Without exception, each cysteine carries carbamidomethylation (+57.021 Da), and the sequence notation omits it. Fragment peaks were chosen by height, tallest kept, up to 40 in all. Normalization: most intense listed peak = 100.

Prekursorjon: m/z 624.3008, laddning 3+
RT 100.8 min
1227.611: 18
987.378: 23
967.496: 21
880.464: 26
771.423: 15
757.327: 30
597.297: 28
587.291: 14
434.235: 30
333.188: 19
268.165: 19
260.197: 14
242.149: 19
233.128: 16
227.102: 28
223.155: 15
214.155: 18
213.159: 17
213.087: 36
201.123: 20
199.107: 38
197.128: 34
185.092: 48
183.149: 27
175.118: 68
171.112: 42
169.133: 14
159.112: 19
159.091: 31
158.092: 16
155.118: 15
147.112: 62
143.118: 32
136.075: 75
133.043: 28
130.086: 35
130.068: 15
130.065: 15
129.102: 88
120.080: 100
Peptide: (+26)-KLLMMAGIDDCYTSAR
Est. probability: 0.50
Lower-ranked matches: something else (confidence 0.50)
Interpreted peaks:
ion	m/z
C(cam) immonium	133.043
Y immonium	136.075
b1	155.118
y1-17	158.092
y1	175.118
internal-AGI	242.149
y3	333.188
y4	434.235
y5	597.297
y6	757.327
b7	771.423
y8	987.378

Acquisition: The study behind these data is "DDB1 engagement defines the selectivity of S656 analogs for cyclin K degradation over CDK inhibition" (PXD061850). The sample was prepared from Homo sapiens. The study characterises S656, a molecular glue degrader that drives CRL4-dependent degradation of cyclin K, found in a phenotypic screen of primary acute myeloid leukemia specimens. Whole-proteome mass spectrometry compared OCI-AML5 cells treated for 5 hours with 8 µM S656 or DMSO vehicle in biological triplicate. Conditions of this sample: strain: OCI-AML5; material: cells. Protein digestion was performed with trypsin. The instrument was Q Exactive HF, and the fragmentation method was HCD.